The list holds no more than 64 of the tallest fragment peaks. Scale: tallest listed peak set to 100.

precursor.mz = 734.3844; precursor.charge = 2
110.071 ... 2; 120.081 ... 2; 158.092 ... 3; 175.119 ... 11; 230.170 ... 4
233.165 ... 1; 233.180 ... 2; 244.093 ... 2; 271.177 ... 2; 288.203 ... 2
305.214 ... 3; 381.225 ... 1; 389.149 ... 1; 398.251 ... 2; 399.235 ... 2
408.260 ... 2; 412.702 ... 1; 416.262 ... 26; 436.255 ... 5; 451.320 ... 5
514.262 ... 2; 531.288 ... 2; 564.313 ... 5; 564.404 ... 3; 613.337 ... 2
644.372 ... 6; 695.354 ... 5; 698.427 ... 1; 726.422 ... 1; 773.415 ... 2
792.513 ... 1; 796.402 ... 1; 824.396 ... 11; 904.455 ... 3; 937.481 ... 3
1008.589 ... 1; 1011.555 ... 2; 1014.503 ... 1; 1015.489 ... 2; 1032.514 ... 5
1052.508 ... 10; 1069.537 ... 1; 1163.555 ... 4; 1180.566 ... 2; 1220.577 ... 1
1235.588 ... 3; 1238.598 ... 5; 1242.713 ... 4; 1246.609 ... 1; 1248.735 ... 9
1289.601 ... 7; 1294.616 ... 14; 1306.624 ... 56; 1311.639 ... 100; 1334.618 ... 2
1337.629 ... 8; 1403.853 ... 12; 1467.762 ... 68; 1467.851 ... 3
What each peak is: y1-NH3 158.09; y1 175.12; y2-NH3 271.18; y2 288.20; tag ion 305.21; internal QME 389.15; y3-H2O 398.25; y3-NH3 399.24; a1 408.26; y3 416.26; b1 436.26; y4-NH3 514.26; y4 531.29; b2 564.31; y5 644.37; b3 695.35; y6 773.42; a4 796.40; b4 824.40; y7 904.46; b5 937.48; y8-H2O 1014.50; y8-NH3 1015.49; y8 1032.51; b6 1052.51; b7 1180.57; parent 1467.76
Proposed peptide: [TMTpro]-MQMEIDQLR
Probability correct: 99%
Mass error: -0.2 ppm
Explained intensity: 42%
Bond coverage: 8 of 8
Order not shown by the fragments: none

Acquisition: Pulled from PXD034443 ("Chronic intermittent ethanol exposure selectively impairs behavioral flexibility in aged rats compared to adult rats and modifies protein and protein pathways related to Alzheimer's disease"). Sample from Rattus norvegicus. The sample: material: hippocampus; time: young adult (8 weeks old at start); tmt mix: ethanol gavage and water gavage rats; fraction: 22. The digesting enzyme was trypsin. Run on Q Exactive HF.